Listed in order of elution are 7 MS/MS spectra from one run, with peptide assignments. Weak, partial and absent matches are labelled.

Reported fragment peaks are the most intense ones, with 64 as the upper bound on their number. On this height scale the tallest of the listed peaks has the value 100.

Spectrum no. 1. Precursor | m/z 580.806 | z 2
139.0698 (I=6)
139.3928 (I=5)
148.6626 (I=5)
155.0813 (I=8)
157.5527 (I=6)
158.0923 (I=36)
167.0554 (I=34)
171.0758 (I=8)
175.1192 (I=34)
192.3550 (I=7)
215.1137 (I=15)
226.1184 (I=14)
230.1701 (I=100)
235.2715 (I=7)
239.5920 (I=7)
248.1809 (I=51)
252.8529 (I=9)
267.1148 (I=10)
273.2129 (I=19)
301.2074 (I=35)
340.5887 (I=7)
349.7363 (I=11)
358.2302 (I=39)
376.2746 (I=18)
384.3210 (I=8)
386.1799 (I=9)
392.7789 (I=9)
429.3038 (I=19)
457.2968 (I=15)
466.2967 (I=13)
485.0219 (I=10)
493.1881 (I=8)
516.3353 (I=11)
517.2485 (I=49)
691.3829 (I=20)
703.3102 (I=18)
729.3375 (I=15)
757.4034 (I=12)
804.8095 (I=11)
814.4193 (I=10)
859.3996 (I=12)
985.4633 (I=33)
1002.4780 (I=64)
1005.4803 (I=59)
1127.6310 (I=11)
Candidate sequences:
  [+229.1629]-AGVGEGGGGGGR as its M+1 isotope | 0.99
Molecular formula: C43[13C]4H79N16[15N]O17; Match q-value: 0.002
Labelled peaks: 230.1701 -> cleaved tag, 517.2485 -> y7, 358.2302 -> b2, 158.0923 -> y1-NH3, 301.2074 -> b1, 175.1192 -> y1, 429.3038 -> a3, 273.2129 -> a1, 703.3102 -> y9, 215.1137 -> y2-NH3, 457.2968 -> b3, 757.4034 -> b7, 859.3996 -> y11, 814.4193 -> b8, 386.1799 -> y5-NH3

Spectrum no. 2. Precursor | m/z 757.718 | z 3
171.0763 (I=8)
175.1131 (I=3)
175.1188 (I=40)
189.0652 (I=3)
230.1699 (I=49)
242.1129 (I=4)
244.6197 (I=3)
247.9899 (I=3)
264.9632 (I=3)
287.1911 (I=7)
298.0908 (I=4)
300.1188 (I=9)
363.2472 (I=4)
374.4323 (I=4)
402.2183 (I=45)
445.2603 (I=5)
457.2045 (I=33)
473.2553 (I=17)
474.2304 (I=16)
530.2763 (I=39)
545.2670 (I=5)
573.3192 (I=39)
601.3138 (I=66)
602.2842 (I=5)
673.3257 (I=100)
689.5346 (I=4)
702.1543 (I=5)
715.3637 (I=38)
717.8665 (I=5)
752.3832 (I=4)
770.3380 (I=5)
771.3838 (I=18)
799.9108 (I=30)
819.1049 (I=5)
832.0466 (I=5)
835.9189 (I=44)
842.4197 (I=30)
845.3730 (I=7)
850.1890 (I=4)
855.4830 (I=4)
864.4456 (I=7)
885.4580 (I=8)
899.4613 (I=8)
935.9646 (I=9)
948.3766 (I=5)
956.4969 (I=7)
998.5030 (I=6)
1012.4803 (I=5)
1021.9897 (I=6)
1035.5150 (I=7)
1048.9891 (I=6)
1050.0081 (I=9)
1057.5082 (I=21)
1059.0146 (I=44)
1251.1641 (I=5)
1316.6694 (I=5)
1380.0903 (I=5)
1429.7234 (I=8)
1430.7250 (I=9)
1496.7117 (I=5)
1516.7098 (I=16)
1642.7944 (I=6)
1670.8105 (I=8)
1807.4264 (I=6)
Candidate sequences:
  [+229.1629]-GDAGAP[+15.9949]GAP[+15.9949]GGK[+229.1629]GDAGAP[+15.9949]GER | 0.75
Labelled peaks: 673.3257 -> y7, 601.3138 -> b5, 230.1699 -> cleaved tag, 402.2183 -> b2, 835.9189 -> y16^2, 175.1188 -> y1, 573.3192 -> a5, 530.2763 -> b4, 715.3637 -> y13^2, 457.2045 -> y4-NH3, 799.9108 -> b14^2, 842.4197 -> b8, 771.3838 -> b7, 473.2553 -> b3, 474.2304 -> y4, 300.1188 -> int. P[+15.9949]GE, 1430.7250 -> y13+i, 171.0763 -> int. P[+15.9949]G, 899.4613 -> b17^2, 1429.7234 -> y13, 287.1911 -> b1, 845.3730 -> y9, 770.3380 -> y8-H2O, 545.2670 -> y5, 602.2842 -> y6, 445.2603 -> a3, 1012.4803 -> b10, 1316.6694 -> y12, 242.1129 -> int. GAP[+15.9949]

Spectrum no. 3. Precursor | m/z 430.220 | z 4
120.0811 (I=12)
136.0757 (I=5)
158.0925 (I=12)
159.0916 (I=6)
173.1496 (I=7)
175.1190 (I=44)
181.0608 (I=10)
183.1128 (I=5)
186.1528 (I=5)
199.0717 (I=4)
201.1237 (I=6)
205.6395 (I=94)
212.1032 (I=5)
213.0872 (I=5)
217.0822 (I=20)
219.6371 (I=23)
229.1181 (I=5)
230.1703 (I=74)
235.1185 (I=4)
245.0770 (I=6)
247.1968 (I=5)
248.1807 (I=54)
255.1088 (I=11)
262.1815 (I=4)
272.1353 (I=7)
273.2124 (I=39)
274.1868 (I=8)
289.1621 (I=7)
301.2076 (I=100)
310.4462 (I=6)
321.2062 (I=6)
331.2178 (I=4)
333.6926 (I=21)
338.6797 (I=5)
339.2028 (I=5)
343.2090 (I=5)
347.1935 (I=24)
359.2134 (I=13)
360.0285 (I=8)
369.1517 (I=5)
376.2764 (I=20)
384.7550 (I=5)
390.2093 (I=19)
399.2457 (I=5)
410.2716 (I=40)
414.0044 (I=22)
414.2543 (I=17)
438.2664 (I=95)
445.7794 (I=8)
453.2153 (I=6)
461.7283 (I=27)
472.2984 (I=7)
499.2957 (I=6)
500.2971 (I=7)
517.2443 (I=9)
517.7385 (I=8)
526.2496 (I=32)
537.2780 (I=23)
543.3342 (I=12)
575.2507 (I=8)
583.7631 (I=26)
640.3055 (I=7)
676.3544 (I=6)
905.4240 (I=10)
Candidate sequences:
  [+229.1629]-AHLDEGGDRFTNR as its M+1 isotope | 0.99
Molecular formula: C69[13C]4H114N23[15N]O24; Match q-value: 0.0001
Labelled peaks: 301.2076 -> b1, 438.2664 -> b2, 230.1703 -> cleaved tag, 175.1190 -> y1, 410.2716 -> a2, 273.2124 -> a1, 526.2496 -> y9^2, 461.7283 -> y8^2, 583.7631 -> y10^2, 347.1935 -> y5^2, 219.6371 -> b2^2, 537.2780 -> y4, 333.6926 -> b4^2, 217.0822 -> int. DE-CO, 390.2093 -> y3, 158.0925 -> y1-NH3, 120.0811 -> F immonium, 905.4240 -> y8-NH3, 517.2443 -> y9-H2O^2, 517.7385 -> y9-NH3^2, 575.2507 -> y10-NH3^2, 289.1621 -> y2, 272.1353 -> y2-NH3, 640.3055 -> y11^2, 245.0770 -> int. DE, 201.1237 -> int. LD-CO, 453.2153 -> y8-NH3^2, 676.3544 -> y5-NH3, 229.1181 -> int. LD, 338.6797 -> y5-NH3^2

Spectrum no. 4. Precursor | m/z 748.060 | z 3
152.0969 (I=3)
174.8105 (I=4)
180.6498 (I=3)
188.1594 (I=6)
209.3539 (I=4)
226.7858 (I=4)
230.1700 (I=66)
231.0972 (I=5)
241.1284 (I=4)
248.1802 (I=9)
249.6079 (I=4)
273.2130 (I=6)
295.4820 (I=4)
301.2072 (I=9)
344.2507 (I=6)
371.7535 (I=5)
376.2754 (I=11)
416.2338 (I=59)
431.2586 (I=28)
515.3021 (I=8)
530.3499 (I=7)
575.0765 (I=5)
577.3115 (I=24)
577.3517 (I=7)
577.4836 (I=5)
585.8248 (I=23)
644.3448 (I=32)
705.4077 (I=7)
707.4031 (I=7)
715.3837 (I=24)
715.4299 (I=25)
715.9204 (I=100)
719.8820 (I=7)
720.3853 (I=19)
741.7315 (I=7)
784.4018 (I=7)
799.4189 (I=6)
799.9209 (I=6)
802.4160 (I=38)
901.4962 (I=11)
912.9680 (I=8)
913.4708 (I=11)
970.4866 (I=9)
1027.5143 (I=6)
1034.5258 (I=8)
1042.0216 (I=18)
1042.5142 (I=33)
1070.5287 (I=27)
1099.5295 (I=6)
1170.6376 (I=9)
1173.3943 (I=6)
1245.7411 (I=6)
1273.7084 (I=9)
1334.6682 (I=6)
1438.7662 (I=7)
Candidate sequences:
  [+229.1629]-ADVEASPGNPPDRQNSK[+229.1629] as its M+2 isotope | 0.99
Molecular formula: C88[13C]8H156N26[15N]2O33; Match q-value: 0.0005
Labelled peaks: 230.1700 -> cleaved tag, 416.2338 -> b2, 802.4160 -> b6, 644.3448 -> b4, 431.2586 -> y5^2, 1070.5287 -> b9, 715.3837 -> b5, 577.3115 -> y8-NH3^2, 585.8248 -> y8^2, 720.3853 -> y11^2+i, 913.4708 -> y15^2+i, 376.2754 -> y1, 970.4866 -> y16^2, 301.2072 -> b1, 1170.6376 -> y8, 912.9680 -> y15^2, 515.3021 -> b3, 784.4018 -> b6-H2O, 577.3517 -> y3, 705.4077 -> y4, 1438.7662 -> y11, 719.8820 -> y11^2, 273.2130 -> a1

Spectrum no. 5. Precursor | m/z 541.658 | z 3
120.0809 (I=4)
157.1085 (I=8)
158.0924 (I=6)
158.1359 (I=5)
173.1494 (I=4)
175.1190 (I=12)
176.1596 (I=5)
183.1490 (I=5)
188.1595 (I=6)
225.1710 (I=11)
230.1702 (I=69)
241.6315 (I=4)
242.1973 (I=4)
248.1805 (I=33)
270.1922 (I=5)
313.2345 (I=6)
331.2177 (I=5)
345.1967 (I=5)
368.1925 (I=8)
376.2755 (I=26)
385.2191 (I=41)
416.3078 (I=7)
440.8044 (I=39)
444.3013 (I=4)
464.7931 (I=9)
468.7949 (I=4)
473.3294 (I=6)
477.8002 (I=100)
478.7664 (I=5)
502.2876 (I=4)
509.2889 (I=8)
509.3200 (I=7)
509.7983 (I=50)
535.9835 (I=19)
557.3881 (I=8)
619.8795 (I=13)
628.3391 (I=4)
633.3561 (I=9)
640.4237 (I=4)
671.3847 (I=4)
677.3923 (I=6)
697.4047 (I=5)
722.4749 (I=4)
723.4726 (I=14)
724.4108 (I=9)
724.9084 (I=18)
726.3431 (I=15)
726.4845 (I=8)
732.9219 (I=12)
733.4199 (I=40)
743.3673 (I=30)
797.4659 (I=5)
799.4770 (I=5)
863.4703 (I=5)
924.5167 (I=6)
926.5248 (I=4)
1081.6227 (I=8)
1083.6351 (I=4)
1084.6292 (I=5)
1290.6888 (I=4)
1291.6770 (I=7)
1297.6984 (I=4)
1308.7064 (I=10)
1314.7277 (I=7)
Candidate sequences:
  RLDGSVDFK[+229.1629]K[+229.1629] | 0.99
Molecular formula: C67[13C]8H125N17[15N]2O20; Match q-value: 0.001
Labelled peaks: 230.1702 -> cleaved tag, 385.2191 -> b3, 440.8044 -> y3^2, 743.3673 -> b7, 376.2755 -> y1, 535.9835 -> precursor-NH3^3, 726.3431 -> b7-NH3, 619.8795 -> y7^2, 368.1925 -> b3-NH3, 677.3923 -> y8^2, 270.1922 -> b2, 628.3391 -> b6, 242.1973 -> a2, 120.0809 -> F immonium

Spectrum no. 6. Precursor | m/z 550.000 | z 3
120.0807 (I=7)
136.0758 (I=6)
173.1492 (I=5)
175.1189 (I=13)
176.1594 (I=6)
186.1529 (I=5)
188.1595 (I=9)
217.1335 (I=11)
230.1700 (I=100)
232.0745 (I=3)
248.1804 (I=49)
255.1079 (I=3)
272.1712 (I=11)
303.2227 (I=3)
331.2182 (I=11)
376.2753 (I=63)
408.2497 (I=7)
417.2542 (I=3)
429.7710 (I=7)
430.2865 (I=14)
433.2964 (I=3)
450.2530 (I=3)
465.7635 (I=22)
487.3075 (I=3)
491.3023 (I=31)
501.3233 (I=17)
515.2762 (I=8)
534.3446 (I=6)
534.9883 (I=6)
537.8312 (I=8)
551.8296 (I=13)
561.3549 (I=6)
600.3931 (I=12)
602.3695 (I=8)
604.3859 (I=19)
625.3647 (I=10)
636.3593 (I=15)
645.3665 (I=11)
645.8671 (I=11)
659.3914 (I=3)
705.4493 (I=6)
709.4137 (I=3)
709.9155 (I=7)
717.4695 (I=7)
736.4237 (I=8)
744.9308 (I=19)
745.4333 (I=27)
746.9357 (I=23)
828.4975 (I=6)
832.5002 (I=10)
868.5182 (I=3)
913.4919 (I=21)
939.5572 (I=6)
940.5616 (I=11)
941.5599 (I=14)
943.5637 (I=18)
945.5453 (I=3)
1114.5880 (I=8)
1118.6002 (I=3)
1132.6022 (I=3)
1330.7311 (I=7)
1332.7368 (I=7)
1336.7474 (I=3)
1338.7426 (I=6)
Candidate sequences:
  [+229.1629]-TVATGRDIIDK[+229.1629] as its M+1 isotope | 0.99
Molecular formula: C66[13C]8H129N17[15N]2O22; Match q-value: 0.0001
Labelled peaks: 230.1700 -> cleaved tag, 376.2753 -> y1, 491.3023 -> y2, 465.7635 -> b7^2, 913.4919 -> b7-NH3, 604.3859 -> y3, 501.3233 -> b3, 636.3593 -> b10^2, 430.2865 -> b2, 331.2182 -> b1, 832.5002 -> y5, 602.3695 -> b4, 717.4695 -> y4, 408.2497 -> b6^2, 303.2227 -> a1, 659.3914 -> b5

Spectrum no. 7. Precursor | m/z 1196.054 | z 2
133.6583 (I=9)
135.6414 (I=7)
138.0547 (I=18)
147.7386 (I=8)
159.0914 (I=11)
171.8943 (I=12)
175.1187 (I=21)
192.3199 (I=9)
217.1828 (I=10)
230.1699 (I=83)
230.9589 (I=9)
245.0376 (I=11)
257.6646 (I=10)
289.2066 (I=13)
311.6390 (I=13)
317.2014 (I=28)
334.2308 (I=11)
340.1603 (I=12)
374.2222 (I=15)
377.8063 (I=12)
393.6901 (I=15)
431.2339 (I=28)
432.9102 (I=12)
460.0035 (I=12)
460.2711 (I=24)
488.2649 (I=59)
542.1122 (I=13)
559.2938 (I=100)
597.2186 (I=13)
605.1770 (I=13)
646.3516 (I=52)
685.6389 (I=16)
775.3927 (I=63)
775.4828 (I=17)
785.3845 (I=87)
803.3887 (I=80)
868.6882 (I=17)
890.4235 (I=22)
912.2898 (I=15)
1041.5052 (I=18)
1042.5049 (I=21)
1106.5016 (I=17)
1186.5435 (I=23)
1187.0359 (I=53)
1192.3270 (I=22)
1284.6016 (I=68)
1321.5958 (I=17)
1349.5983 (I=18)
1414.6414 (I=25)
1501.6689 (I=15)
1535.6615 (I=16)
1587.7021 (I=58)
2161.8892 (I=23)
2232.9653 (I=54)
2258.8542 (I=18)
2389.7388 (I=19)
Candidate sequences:
  [+229.1629]-SGNWESSEGWGAQPEGAGAQR as its M+1 isotope | 0.99
Molecular formula: C98[13C]4H149N30[15N]O36; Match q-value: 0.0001
Labelled peaks: 559.2938 -> y6, 785.3845 -> y8, 230.1699 -> cleaved tag, 803.3887 -> b5, 1284.6016 -> y13, 775.3927 -> a5, 488.2649 -> b3, 1587.7021 -> y16, 1187.0359 -> precursor-NH3^2, 431.2339 -> y4, 317.2014 -> b1, 460.2711 -> a3, 1186.5435 -> precursor-H2O^2, 890.4235 -> b6, 1042.5049 -> y11+i, 175.1187 -> y1, 1041.5052 -> y11, 1349.5983 -> b10, 1321.5958 -> a10, 1106.5016 -> b8, 374.2222 -> b2, 289.2066 -> a1, 159.0914 -> W immonium

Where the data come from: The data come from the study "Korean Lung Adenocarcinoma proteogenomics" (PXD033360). Sample organism: Homo sapiens. Protein digestion was performed with trypsin. Instrument: Q Exactive (fragmentation by HCD).